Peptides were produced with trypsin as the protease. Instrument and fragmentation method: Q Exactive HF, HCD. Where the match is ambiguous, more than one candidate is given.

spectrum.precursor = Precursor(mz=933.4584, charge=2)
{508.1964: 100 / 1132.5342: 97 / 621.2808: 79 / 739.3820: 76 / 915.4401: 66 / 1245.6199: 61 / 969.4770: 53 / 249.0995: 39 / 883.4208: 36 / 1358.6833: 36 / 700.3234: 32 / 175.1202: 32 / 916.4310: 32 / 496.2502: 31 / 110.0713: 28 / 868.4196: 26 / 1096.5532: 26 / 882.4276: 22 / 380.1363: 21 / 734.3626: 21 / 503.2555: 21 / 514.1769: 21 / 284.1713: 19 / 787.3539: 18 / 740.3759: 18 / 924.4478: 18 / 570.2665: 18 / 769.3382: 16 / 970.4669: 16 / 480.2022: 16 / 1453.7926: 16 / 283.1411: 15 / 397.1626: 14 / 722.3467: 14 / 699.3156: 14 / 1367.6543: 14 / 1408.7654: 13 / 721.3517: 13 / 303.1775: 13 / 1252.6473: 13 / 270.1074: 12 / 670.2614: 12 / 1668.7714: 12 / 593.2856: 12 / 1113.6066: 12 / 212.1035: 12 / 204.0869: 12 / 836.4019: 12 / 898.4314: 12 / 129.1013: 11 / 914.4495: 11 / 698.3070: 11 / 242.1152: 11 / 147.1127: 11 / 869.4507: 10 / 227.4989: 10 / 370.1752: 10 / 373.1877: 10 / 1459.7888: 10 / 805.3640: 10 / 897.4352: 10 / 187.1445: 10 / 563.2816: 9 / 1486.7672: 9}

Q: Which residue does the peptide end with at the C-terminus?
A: R = arginine.

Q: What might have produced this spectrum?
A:
1. (-17.03)-QHMQLLYTEPGATHTR | 99%

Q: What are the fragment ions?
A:
- 175.1202: y1 +R
- 739.3820: y7
- 868.4196: y8 +E
- 969.4770: y9 +T
- 1132.5342: y10 +Y
- 1245.6199: y11 +L
- 1358.6833: y12 +L
- 1486.7672: y13 +Q
- 249.0995: b2 +(-17.03)-QH
- 380.1363: b3 +M
- 508.1964: b4 +Q
- 621.2808: b5 +L
- 734.3626: b6 +L
- 897.4352: b7 +Y
- 722.3467: y7-NH3
- 787.3539: b14-NH3²⁺
- 480.2022: a4
- 593.2856: a5
- 924.4478: p-H2O²⁺
- 373.1877: int(MQL)
- 397.1626: int(HMQ)
- 110.0713: H immonium

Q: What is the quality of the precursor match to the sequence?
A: The theoretical value, m/z 933.4518, yields a relative error of +7.1 ppm.

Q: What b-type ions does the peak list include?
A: b2, b3, b4, b5, b6 and b7.